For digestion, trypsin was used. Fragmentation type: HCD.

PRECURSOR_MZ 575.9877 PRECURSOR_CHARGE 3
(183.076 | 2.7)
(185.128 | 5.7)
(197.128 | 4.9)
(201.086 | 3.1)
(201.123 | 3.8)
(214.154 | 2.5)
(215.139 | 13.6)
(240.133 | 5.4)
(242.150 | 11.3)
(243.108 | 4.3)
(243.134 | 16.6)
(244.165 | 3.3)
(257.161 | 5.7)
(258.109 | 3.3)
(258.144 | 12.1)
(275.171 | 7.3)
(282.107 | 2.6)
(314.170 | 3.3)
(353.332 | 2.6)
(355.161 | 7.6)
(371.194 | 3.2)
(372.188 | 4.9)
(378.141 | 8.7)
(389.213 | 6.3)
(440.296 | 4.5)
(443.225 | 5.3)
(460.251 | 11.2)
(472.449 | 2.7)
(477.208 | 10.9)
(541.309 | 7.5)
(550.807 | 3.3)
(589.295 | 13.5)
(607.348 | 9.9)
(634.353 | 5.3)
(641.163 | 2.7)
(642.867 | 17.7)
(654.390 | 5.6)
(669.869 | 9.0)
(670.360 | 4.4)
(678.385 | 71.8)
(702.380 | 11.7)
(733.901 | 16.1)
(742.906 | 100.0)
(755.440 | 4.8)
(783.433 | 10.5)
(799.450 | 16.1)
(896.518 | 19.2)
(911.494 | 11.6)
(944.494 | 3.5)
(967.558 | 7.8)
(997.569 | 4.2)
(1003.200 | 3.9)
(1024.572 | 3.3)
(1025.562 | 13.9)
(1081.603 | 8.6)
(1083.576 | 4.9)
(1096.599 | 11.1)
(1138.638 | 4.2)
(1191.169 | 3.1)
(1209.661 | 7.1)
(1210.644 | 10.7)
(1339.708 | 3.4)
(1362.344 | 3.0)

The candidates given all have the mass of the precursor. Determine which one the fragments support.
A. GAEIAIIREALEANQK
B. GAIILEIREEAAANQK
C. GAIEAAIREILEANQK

It's C: GAIEAAIREILEANQK. Matched b and y ions by option: 11 for A, 6 for B and 15 for C.

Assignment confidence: 99%
Ion assignments:
- y13^2, 742.906
- y12^2, 678.385
- y11^2, 642.867
- internal IE, 243.134
- y13-H2O^2, 733.901
- y14^2, 799.450
- internal IE-CO, 215.139
- y5, 589.295
- y2-NH3, 258.144
- y6, 702.380
- b9, 911.494
- b3, 242.150
- y4, 460.251
- y10^2, 607.348
- y12-NH3^2, 669.869
- y2, 275.171
- y3, 389.213
- y2-H2O, 257.161
- internal AI, 185.128
- y4-NH3, 443.225
- y11-NH3^2, 634.353
- y9-NH3, 1083.576
- y3-NH3, 372.188
- internal NQ, 243.108
- internal AIE, 314.170
- b10, 1024.572
- y9^2, 550.807
- b4, 371.194
- internal EA, 201.086
- internal EA-H2O, 183.076
- a3, 214.154